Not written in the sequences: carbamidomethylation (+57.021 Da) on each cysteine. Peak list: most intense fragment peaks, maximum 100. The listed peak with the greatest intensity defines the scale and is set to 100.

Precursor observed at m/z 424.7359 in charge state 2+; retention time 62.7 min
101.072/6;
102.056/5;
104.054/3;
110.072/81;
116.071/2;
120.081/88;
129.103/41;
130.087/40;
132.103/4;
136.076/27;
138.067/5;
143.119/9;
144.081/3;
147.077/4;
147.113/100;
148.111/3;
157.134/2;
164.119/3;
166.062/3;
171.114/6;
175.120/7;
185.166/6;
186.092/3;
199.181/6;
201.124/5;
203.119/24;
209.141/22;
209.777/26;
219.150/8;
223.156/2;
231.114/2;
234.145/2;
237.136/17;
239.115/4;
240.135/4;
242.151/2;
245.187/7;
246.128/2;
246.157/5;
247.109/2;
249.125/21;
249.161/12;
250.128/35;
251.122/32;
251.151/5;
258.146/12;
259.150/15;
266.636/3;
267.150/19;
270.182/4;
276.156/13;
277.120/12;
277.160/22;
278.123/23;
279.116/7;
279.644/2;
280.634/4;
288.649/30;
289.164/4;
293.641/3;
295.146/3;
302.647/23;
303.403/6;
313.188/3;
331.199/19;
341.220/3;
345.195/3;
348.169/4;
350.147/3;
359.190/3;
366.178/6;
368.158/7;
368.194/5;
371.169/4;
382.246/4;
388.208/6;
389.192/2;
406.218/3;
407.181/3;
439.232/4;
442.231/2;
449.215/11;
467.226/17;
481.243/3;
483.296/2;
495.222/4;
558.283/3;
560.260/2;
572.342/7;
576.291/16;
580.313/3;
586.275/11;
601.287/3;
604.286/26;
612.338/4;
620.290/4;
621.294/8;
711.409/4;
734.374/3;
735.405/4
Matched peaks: {"132.103": "y1", "245.187": "y2", "382.246": "y3", "483.296": "y4", "242.151": "y4 2+", "612.338": "y5", "711.409": "y6", "237.136": "b2", "366.178": "b3", "467.226": "b4", "604.286": "b5", "302.647": "b5 2+", "359.190": "b6 2+", "348.169": "b3-H2O", "449.215": "b4-H2O", "586.275": "b5-H2O", "293.641": "b5-H2O 2+", "209.141": "a2", "439.232": "a4", "576.291": "a5", "350.147": "int(ETH-H2O)", "368.158": "int(ETH)", "481.243": "int(ETHL)", "102.056": "E immonium", "110.072": "H immonium"}
ID: HVETHLL - confident
Modified residues: none; Chemical formula: C38H61N11O11; Calculated monoisotopic mass: 847.4552 Da; Mass error: +2.4 ppm; Intensity explained: 26%; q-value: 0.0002; Taxon: Drosophila melanogaster; Cleavage: one end was not made by the enzyme; Residues whose order the peaks leave open: none

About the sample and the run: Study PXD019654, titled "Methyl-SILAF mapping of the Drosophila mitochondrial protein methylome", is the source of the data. The analysed material came from Drosophila melanogaster. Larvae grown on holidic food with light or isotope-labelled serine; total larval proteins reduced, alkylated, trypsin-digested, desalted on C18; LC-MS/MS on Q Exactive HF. The proteins underwent trypsin digestion. Fragmentation by HCD.